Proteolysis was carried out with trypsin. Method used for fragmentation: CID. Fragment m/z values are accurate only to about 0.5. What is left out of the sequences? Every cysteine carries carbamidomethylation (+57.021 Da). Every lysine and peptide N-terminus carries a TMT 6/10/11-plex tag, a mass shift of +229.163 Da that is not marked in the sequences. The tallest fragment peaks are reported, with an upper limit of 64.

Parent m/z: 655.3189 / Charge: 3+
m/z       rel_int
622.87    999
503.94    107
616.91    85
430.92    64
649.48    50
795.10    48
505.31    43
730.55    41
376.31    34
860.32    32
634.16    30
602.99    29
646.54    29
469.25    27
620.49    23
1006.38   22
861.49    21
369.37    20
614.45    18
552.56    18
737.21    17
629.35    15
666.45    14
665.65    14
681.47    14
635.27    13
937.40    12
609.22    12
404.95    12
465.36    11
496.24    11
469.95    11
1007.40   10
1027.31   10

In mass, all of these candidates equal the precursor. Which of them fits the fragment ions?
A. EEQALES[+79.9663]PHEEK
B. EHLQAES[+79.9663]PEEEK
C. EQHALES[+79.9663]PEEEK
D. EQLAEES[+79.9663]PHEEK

Choose B, EHLQAES[+79.9663]PEEEK. Per candidate, the matched b and y ions number 6 for A, 18 for B, 14 for C and 6 for D.

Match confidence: 0.99
Peaks accounted for:
y1: 376.31
y3: 634.16
y5: 860.32
y5++: 430.92
b6++: 469.25
b10++: 730.55
b7-H3PO4: 1006.38
b7-H3PO4++: 503.94
b9-H3PO4++: 616.91
p-H3PO4+++: 622.87
p-H2O+++: 649.48
y3 13C: 635.27
y5 13C: 861.49
b7-H3PO4 13C: 1007.40